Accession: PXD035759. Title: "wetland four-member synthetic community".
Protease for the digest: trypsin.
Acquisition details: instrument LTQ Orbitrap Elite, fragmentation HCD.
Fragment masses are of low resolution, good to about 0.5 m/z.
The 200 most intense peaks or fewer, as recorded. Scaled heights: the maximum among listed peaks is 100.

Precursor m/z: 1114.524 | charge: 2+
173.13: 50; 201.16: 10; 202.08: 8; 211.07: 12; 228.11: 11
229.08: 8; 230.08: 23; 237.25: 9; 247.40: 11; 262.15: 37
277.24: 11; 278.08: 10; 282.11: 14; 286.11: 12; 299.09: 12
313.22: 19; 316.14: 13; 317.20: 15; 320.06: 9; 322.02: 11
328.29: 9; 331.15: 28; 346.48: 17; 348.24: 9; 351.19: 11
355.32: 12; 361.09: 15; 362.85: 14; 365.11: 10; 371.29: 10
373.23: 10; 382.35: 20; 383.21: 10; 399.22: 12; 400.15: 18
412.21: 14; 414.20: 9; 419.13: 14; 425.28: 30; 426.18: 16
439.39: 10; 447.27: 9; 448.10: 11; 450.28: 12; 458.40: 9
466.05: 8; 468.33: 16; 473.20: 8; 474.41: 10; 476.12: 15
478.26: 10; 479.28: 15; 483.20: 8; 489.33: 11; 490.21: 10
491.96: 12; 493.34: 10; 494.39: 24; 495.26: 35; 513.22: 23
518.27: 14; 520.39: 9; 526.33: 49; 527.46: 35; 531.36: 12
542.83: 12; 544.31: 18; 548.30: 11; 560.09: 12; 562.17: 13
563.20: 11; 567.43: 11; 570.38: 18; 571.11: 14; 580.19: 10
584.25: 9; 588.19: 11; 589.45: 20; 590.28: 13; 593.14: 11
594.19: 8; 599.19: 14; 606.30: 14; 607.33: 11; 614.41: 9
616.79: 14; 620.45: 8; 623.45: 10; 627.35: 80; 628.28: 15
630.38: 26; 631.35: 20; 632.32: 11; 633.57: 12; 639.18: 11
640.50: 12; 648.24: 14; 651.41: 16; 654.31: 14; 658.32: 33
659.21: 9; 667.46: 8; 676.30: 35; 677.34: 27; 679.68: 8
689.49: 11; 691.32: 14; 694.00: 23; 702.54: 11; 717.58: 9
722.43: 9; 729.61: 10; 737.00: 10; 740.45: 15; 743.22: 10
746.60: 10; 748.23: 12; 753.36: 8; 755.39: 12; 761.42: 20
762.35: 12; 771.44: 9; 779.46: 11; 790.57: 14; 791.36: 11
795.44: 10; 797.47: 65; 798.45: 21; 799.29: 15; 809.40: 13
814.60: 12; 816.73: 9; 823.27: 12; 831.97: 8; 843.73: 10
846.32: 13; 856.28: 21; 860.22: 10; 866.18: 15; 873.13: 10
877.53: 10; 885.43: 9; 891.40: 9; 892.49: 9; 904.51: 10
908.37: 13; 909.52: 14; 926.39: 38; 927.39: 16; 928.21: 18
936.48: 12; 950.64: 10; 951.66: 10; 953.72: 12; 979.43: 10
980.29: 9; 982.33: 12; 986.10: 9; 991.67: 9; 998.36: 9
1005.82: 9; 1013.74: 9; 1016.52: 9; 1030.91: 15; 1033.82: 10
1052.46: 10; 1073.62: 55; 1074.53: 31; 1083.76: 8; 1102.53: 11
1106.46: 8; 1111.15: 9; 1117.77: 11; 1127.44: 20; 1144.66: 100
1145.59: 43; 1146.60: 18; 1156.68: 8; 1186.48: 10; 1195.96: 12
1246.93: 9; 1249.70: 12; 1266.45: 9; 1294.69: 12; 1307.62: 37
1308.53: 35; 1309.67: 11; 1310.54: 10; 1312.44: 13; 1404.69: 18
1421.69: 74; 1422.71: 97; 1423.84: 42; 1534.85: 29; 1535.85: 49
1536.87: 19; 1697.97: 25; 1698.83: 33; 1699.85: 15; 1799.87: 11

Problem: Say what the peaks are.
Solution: 173.13 a2+, 201.16 b2+, 262.15 y2+, 316.14 b3+, 355.32 b4-H2O+, 373.23 b4+, 412.21 b5-H2O+, 425.28 y3+, 513.22 b6-H2O+, 526.33 y4+, 531.36 b6+, 627.35 y5+, 628.28 y5+ iso1, 676.30 b7-H2O+, 722.43 y6-H2O+, 740.45 y6+, 779.46 a8+ or y7-H2O+, 797.47 y7+, 798.45 y7+ iso1, 904.51 b9-NH3+, 909.52 y8-NH3+, 926.39 y8+, 927.39 y8+ iso1, 1073.62 y9+, 1074.53 y9+ iso1, 1144.66 y10+, 1145.59 y10+ iso1, 1307.62 y11+, 1308.53 y11+ iso1, 1404.69 y12-NH3+, 1421.69 y12+, 1534.85 y13+

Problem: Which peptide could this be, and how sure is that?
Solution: SLDGGTYINYAFEGLTTYDK (99%)

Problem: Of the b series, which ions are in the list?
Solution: b2, b3, b4 and b6.

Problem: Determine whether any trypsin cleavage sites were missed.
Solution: Zero.

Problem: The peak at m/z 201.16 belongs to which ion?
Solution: Assignment for m/z 201.16: b2+, i.e. the first 2 residues (SL), charge 1+.

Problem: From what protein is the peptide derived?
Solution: Extracellular solute-binding protein family 5 (Ccel_0044, B8I3V5, Ruminiclostridium cellulolyticum), residues 50 to 69.